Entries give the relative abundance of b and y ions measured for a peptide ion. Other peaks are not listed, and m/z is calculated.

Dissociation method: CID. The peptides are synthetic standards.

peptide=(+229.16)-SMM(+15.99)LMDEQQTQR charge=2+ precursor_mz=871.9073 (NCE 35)
'317.202','7' b1
'395.196','1' y6++
'404.225','2' y3
'448.243','12' b2
'532.284','5' y4
'574.772','3' y9++
'595.278','5' b3
'660.342','32' y5
'708.362','9' b4
'789.385','100' y6
'904.412','12' y7
'954.430','48' b6
'1035.452','24' y8
'1083.472','16' b7
'1148.536','16' y9
'1211.531','9' b8
'1295.572','8' y10
'1339.589','9' b9
'1426.612','4' y11
'1440.637','5' b10
'1568.696','8' b11

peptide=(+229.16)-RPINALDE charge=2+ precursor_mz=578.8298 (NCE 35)
'263.087','2' y2
'355.729','2' b4++
'386.271','2' b1
'391.248','8' b5++
'447.790','12' b6++
'505.303','100' b7++
'710.451','1' b4
'771.388','1' y7
'781.488','2' b5
'894.572','3' b6

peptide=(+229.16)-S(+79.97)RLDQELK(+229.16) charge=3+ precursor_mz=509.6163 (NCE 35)
'245.184','2' y2++
'277.138','5' b2++
'309.705','1' y3++
'333.681','12' b3++
'373.734','2' y4++
'376.276','45' y1
'391.194','59' b4++
'397.169','12' b1
'431.248','3' y5++
'455.223','17' b5++
'487.790','22' y6++
'489.360','60' y2
'519.745','19' b6++
'553.270','3' b2
'565.840','12' y7++
'576.287','17' b7++
'618.402','15' y3
'746.461','100' y4
'781.381','4' b4
'861.488','19' y5
'974.572','3' y6

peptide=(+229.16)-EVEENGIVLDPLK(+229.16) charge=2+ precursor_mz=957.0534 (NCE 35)
'359.213','3' b1
'376.276','13' y1
'458.281','3' b2
'489.360','2' y2
'586.413','100' y3
'587.324','19' b3
'701.440','6' y4
'716.366','6' b4
'814.524','6' y5
'830.409','5' b5
'887.431','5' b6
'913.592','8' y6
'1000.515','14' b7
'1083.698','4' y8
'1099.583','11' b8
'1197.740','3' y9
'1212.667','9' b9
'1326.783','8' y10
'1327.694','93' b10
'1455.826','2' y11
'1537.831','4' b12
'1554.894','1' y12

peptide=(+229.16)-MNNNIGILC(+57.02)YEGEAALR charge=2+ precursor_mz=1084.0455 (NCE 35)
'359.240','2' y3
'361.211','9' b1
'430.277','21' y4
'475.254','10' b2
'559.320','2' y5
'589.297','15' b3
'616.341','43' y6
'676.337','3' y12++
'703.339','53' b4
'745.384','12' y7
'789.901','7' y14++
'816.424','47' b5
'873.445','36' b6
'908.447','16' y8
'986.529','55' b7
'1068.478','27' y9
'1099.613','28' b8
'1181.562','56' y10
'1259.644','17' b9
'1294.646','14' y11
'1351.667','100' y12
'1422.707','12' b10
'1464.752','28' y13
'1551.750','33' b11
'1578.794','13' y14
'1608.771','4' b12
'1692.837','14' y15
'1737.814','17' b13
'1806.880','21' y16
'1808.851','7' b14
'1879.888','4' b15
'1992.972','9' b16

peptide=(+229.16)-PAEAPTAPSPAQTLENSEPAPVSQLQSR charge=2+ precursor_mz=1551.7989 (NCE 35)
'503.294','2' y4
'527.303','38' b3
'598.340','38' b4
'631.352','2' y5
'695.393','5' b5
'718.384','10' y6
'796.440','20' b6
'817.453','1' y7
'867.477','39' b7
'914.505','30' y8
'964.530','2' b8
'985.543','4' y9
'1051.562','13' b9
'1082.595','100' y10
'1118.564','3' y21++
'1154.082','2' y22++
'1211.638','13' y11
'1219.652','5' b11
'1253.133','7' y24++
'1288.651','2' y25++
'1298.670','18' y12
'1347.711','8' b12
'1412.713','35' y13
'1448.758','5' b13
'1561.842','3' b14
'1654.839','11' y15
'1690.885','14' b15
'1755.887','13' y16
'1804.928','9' b16
'1883.946','5' y17
'1891.960','5' b17
'1954.983','2' y18

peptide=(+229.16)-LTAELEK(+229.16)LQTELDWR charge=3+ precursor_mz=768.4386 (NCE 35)
'343.254','2' b1
'361.198','29' y2
'589.309','1' y4
'622.387','3' b7++
'644.382','2' b4
'678.929','4' b8++
'709.404','1' y9++
'742.958','5' b9++
'793.482','2' b10++
'830.467','2' y11++
'858.003','6' b11++
'886.508','2' b6
'914.545','3' b12++
'972.059','100' b13++
'981.031','3' y14++
'1065.098','1' b14++

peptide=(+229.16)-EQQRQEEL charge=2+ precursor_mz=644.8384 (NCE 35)
'261.145','2' y2
'359.213','3' b1
'386.219','12' b4++
'390.187','1' y3
'450.248','14' b5++
'465.736','2' y7++
'487.271','2' b2
'514.770','49' b6++
'579.291','100' b7++
'615.330','8' b3
'771.431','7' b4
'899.490','4' b5
'930.464','3' y7
'1028.532','4' b6
'1157.575','1' b7

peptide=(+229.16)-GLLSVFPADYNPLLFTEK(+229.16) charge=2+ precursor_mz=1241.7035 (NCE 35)
'376.276','5' y1
'400.276','12' b2
'505.318','5' y2
'513.360','22' b3
'600.392','41' b4
'606.366','14' y3
'699.460','50' b5
'753.434','23' y4
'818.943','13' y12++
'846.529','74' b6
'866.518','12' y5
'892.477','2' y13++
'943.581','2' b7
'979.603','2' y6
'1014.619','6' b8
'1076.655','36' y7
'1129.646','48' b9
'1190.698','11' y8
'1292.709','6' b10
'1353.762','56' y9
'1406.752','22' b11
'1468.788','9' y10
'1503.804','1' b12
'1539.826','6' y11
'1616.889','7' b13
'1636.878','100' y12
'1729.973','12' b14
'1783.947','48' y13
'1877.041','7' b15
'1883.015','7' y14
'1970.047','11' y15
'1978.089','2' b16